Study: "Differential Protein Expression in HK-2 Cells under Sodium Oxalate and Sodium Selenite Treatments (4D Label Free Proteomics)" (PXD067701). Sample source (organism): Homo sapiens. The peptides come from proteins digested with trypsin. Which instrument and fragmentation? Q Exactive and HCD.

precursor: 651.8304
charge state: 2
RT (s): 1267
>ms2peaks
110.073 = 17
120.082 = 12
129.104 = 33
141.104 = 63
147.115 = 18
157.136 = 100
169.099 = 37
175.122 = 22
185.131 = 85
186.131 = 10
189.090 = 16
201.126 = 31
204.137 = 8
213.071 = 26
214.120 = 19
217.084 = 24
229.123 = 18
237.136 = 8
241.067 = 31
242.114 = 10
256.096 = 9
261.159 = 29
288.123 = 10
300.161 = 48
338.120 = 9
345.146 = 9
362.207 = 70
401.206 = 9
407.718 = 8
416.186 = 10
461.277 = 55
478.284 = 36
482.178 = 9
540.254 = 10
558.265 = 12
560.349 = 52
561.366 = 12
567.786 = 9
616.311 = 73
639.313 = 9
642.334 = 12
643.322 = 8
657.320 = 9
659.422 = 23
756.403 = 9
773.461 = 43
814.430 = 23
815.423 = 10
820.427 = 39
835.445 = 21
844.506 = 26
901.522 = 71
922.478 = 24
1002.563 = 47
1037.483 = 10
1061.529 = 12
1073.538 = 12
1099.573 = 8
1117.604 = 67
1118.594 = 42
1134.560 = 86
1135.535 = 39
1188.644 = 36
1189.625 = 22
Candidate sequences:
  APPDSPVVYSDR (confidence 0.99)
Molecular formula: C57H87N15O20
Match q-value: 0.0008
Organism: Homo sapiens
Cleavage: one end was not made by the enzyme
Fragment annotation: 175.122 = y1 | 540.254 = y4 | 639.313 = y5 | 835.445 = y7 | 922.478 = y8 | 1134.560 = y10 | 567.786 = y10(2+) | 616.311 = y11(2+) | 169.099 = b2 | 141.104 = a2 | 643.322 = prec-NH3(2+)